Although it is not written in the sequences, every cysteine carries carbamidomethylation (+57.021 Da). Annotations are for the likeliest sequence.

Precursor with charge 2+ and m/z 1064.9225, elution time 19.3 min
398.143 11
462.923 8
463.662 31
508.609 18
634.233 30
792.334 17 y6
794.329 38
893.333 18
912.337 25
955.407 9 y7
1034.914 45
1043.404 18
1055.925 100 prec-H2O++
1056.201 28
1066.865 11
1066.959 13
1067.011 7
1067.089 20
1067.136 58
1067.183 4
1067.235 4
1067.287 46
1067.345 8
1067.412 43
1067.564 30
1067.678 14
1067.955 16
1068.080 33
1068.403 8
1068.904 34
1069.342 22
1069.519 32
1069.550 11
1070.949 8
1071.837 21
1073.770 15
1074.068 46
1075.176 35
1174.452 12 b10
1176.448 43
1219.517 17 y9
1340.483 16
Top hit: DVSCSHSHTYYVCGWDR
Match probability: 60%

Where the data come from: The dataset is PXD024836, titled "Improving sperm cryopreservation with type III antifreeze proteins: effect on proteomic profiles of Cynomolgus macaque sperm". Conditions of this sample: organism: Macaca fascicularis; material: sperm. The protein sample was treated with trypsin for digestion. MS used: timsTOF Pro.